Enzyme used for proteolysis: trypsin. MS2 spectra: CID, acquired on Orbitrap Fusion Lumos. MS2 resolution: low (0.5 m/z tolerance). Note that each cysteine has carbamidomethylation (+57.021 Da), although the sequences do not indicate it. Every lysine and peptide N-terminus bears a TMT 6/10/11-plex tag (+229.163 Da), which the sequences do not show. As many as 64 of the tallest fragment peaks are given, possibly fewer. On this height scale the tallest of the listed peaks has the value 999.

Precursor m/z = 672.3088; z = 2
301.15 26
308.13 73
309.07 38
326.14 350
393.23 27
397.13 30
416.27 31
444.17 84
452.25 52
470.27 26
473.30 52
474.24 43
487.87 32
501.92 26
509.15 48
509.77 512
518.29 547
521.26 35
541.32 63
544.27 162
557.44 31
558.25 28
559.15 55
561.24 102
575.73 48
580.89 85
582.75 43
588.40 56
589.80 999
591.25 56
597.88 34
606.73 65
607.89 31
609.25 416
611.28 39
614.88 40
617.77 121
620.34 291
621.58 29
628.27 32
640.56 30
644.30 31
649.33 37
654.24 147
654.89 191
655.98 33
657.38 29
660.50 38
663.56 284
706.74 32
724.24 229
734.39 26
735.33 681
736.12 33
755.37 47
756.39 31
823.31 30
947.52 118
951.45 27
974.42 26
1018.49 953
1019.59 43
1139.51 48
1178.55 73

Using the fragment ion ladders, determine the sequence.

The precursor, m/z 672.3088 with charge state 2+, has neutral mass 1342.603 Da.

y ladder, read from the C-terminal end, beginning with water plus a proton (19.018):
y2 326.14: +307.12 = a gap consistent with C(+57.02) + F, or C(+57.02) + M(+15.99)
y3 397.13: +70.99 = A
y5 609.25: +212.12 = a gap consistent with D + P, or L/I + V
y6 724.24: +114.99 = D
y7 823.31: +99.07 = V
y8 951.45: +128.14 = Q
Spacing between the final y ion and MH+: 392.16 = Y with the terminal +229.16

The b-ion series, read from the N-terminus, with a start of 1.007 (one proton):
b1 393.23: +392.22 = Y with the terminal +229.16
b2 521.26: +128.03 = Q
b3 620.34: +99.08 = V
b4 735.33: +114.99 = D
b6 947.52: +212.19 = a gap consistent with D + P, or L/I + V
b7 1018.49: +70.97 = A
b8 1178.55: +160.06 = C(+57.02)
(MH+ - H2O) less the final b ion: 147.05 = F

So far the sequence reads YQVD[gap 212.19]ACF, with masses in place of the unread parts.

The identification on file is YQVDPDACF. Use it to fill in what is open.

212.19: PD, 212.080 by calculation
Its calculated mass is 1342.607 Da, and the precursor gives 1342.603.

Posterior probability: 0.99
Assignments: 326.14 -> y2; 397.13 -> y3; 609.25 -> y5; 724.24 -> y6; 823.31 -> y7; 951.45 -> y8; 393.23 -> b1; 521.26 -> b2; 620.34 -> b3; 735.33 -> b4; 947.52 -> b6; 1018.49 -> b7; 1178.55 -> b8; 308.13 -> y2-18; 591.25 -> y5-18; 663.56 -> precursor-18^2; 1019.59 -> b7 13C